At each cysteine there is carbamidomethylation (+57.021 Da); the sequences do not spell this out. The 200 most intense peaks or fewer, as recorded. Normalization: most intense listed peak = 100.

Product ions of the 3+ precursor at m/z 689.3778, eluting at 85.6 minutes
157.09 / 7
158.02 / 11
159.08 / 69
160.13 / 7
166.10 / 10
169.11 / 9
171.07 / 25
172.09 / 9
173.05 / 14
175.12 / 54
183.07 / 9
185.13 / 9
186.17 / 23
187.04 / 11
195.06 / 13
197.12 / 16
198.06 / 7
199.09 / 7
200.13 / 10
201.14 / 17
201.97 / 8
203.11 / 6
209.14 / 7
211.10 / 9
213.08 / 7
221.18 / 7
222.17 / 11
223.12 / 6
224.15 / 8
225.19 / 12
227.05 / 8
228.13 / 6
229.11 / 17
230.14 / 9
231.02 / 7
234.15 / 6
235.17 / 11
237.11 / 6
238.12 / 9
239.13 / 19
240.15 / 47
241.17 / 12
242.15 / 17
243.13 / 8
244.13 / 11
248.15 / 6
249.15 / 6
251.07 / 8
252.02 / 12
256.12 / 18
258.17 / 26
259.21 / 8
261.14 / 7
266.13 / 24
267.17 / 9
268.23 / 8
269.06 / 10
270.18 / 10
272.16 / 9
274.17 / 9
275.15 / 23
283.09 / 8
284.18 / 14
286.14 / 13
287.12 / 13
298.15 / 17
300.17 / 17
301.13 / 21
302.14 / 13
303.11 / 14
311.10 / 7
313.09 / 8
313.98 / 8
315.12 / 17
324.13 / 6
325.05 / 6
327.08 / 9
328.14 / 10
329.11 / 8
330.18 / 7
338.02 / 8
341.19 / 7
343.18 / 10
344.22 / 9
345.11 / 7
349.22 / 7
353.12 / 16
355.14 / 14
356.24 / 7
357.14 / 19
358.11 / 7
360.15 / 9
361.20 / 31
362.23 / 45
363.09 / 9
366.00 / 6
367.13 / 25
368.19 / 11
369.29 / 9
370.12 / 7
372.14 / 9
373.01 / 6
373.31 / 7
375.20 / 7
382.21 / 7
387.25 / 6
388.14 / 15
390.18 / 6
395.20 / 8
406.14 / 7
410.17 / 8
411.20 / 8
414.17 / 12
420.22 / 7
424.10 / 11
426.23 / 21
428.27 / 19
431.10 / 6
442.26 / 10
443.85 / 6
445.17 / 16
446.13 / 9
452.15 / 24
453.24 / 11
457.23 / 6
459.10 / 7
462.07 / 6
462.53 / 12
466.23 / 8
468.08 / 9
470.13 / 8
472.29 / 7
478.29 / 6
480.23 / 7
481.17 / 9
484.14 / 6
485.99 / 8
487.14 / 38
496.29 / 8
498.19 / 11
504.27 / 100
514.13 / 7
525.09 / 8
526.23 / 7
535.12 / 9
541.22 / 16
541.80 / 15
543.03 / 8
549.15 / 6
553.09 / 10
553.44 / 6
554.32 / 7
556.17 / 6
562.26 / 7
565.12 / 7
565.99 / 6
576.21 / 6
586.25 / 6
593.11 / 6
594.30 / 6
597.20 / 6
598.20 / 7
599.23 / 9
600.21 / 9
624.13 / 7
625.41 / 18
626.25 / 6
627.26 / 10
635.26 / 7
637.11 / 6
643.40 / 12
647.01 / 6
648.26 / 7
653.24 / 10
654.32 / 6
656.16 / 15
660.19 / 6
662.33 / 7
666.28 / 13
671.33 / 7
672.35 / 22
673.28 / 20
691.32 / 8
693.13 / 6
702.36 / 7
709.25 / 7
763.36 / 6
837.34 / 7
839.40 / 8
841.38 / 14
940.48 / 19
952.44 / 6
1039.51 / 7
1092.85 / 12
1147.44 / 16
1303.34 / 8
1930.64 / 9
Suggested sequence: VAEKIDGQWVTHQWLKK
Conf.: firm
Mods: none; Monoisotopic mass: 2065.1109 Da; Share of listed intensity explained: 14%; Protein match: 2,3,4,5-tetrahydropyridine-2,6-dicarboxylate N-succinyltransferase (dapD, Q8X8Y7); Taxon: Escherichia coli; Measured neutral mass: 2065.112 Da; Order taken from the database: V1-A2, D6-G7, Q13-W14
Peaks accounted for:
- 159.08: immonium W
- 258.17: y2-NH3+
- 171.07: b2+
- 452.15: y10+++
- 275.15: y2+
- 428.27: b4+
- 940.48: y7+
- 357.14: b7++
- 300.17: b3+
- 541.22: b5+
- 388.14: y3+
- 841.38: b8+
- 272.16: a3+
- 839.40: y6+
- 410.17: b4-H2O+
- 1039.51: y8+
- 702.36: y5+
- 763.36: y12++

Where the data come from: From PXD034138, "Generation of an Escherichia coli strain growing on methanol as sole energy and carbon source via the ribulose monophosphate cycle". Organism of origin: Escherichia coli. Sample conditions: material: cells. The proteins underwent trypsin digestion. Recorded on Orbitrap Fusion Lumos. Fragments were measured at unit resolution, so match them within 0.5 m/z.